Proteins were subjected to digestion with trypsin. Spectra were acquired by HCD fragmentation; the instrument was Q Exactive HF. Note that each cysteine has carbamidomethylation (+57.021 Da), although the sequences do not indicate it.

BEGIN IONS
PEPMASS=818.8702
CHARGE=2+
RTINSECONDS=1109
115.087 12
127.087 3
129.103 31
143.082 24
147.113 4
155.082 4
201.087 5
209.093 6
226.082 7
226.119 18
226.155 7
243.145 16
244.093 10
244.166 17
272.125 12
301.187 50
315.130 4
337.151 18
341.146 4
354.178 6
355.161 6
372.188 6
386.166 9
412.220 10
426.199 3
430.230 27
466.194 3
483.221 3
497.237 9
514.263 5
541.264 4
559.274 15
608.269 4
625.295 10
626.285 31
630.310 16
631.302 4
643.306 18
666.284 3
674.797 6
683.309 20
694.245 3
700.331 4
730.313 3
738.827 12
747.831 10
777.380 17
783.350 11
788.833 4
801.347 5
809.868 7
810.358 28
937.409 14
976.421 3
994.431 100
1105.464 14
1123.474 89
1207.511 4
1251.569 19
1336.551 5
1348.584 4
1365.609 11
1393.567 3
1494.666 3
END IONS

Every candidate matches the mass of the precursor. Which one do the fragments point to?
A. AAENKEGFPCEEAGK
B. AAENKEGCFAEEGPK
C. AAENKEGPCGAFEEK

The answer is AAENKEGCFAEEGPK, option B. Per candidate, the matched b and y ions number 17 for A, 26 for B and 17 for C.

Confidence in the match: 99%
Peaks accounted for: 147.113 -> y1, 244.166 -> y2, 301.187 -> y3, 430.230 -> y4, 559.274 -> y5, 630.310 -> y6, 777.380 -> y7, 937.409 -> y8, 994.431 -> y9, 1123.474 -> y10, 1251.569 -> y11, 626.285 -> y11++, 1365.609 -> y12, 683.309 -> y12++, 1494.666 -> y13, 747.831 -> y13++, 783.350 -> y14++, 143.082 -> b2, 272.125 -> b3, 386.166 -> b4, 514.263 -> b5, 643.306 -> b6, 700.331 -> b7, 1207.511 -> b11, 1336.551 -> b12, 1393.567 -> b13, 129.103 -> y1-H2O, 226.155 -> y2-H2O, 412.220 -> y4-H2O, 541.264 -> y5-H2O, 976.421 -> y9-H2O, 1105.464 -> y10-H2O, 1348.584 -> y12-NH3, 674.797 -> y12-NH3++, 738.827 -> y13-H2O++, 497.237 -> b5-NH3, 625.295 -> b6-H2O, 115.087 -> a2, 809.868 -> precursor-H2O++, 810.358 -> precursor-NH3++, 127.087 -> internal GP-CO, 155.082 -> internal GP, 201.087 -> internal AE, 226.082 -> internal EN-H2O, 243.145 -> internal NK, 244.093 -> internal EN, 315.130 -> internal AEN, 354.178 -> internal ENK-H2O, 372.188 -> internal ENK